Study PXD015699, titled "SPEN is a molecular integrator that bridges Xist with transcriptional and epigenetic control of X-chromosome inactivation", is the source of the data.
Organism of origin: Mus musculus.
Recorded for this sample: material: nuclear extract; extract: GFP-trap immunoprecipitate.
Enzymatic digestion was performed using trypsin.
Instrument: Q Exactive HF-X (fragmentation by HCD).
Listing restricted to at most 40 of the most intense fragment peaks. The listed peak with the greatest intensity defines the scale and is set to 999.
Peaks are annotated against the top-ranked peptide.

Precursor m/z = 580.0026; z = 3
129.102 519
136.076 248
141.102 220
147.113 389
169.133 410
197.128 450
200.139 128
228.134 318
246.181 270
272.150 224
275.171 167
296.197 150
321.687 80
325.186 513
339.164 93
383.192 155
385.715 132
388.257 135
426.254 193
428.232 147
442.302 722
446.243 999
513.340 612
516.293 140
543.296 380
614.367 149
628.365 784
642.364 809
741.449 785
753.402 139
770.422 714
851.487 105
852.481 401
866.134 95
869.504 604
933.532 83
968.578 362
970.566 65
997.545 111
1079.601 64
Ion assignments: 147.113 = y1 +K; 246.181 = y2 +V; 442.302 = y4 +PV; 513.340 = y5 +A; 628.365 = y6 +D; 741.449 = y7 +L; 968.578 = y9 +VQ; 446.243 = b4; 543.296 = b5 +P; 272.150 = b5++; 642.364 = b6 +V; 321.687 = b6++; 770.422 = b7 +Q; 385.715 = b7++; 997.545 = b9 +VQ; 129.102 = y1-H2O; 426.254 = y8-H2O++; 1079.601 = y10-NH3; 428.232 = b4-H2O; 753.402 = b7-NH3; 851.487 = b8-H2O; 614.367 = a6; 869.504 = parent++; 169.133 = internal VP-CO; 197.128 = internal VP; 200.139 = internal VQ-CO; 228.134 = internal VQ; 296.197 = internal VPV; 325.186 = internal PVQ; 383.192 = internal DAPV
Top hit: KSMVPVQVQLDAPVVK
Estimated probability: 0.99
Modifications: none
Theoretical neutral mass: 1736.9859 Da
Precursor mass error: +0.1 ppm
Cleavages seen: 10 of 15
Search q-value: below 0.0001
Source protein: Regulator of chromosome condensation (Rcc1, Q8VE37)
Residues: 161-176
Protein's organism: Mus musculus
Observed mass: 1736.986 Da